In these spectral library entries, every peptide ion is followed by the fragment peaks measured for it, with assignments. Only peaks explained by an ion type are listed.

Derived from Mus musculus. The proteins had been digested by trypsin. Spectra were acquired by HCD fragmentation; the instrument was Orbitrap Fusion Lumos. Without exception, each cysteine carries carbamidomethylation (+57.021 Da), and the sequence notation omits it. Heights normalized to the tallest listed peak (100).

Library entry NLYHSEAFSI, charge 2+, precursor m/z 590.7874
  120.081:49.8 "F immonium"
  132.103:38.1 "y1"
  136.075:9.9 "Y immonium"
  200.140:64.2 "a2"
  201.125:16.9 "y2-H2O"
  210.124:15.6 "b2-H2O"
  219.113:6.2 "internal AF"
  219.135:87.6 "y2"
  228.135:33.3 "b2"
  235.109:10.8 "internal FS"
  528.259:12.5 "b4"
  615.292:9.7 "b5"
  726.323:6.4 "b6-H2O"
  744.332:23.7 "b6"
  798.349:11.7 "b7-NH3"
  815.372:100.0 "b7"
  934.448:22.5 "a8"
  944.430:8.9 "b8-H2O"
  962.438:70.5 "b8"
  1031.460:29.2 "b9-H2O"
  1049.473:26.9 "b9"
Certainty: 0.99

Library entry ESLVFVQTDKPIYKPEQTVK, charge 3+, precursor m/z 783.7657
  129.102:7.6 "y1-H2O"
  136.075:5.3 "Y immonium"
  199.071:8.0 "b2-H2O"
  217.081:8.1 "b2"
  312.157:24.2 "b3-H2O"
  330.164:17.4 "b3"
  401.240:6.3 "a4"
  411.224:12.0 "b4-H2O"
  429.238:12.3 "b4"
  518.262:15.7 "internal YKPE"
  558.290:7.8 "b5-H2O"
  576.303:6.0 "b5"
  601.846:4.6 "y10(2+)"
  665.892:7.3 "y11(2+)"
  666.392:8.3 "y11(2+) 13C"
  674.047:5.8 "y17(3+)"
  701.385:21.4 "y6"
  773.933:17.7 "y13(2+)"
  777.763:22.3 "parent-H2O(3+)"
  828.958:6.0 "y14-H2O(2+)"
  837.960:41.0 "y14(2+)"
  887.493:42.2 "y15(2+)"
  952.021:5.4 "y16-H2O(2+)"
  952.522:8.2 "y16-NH3(2+)"
  961.029:100.0 "y16(2+)"
  992.546:9.0 "y8"
  1010.565:38.9 "y17(2+)"
  1067.104:9.1 "y18(2+)"
  1202.677:20.7 "y10"
Certainty: 0.99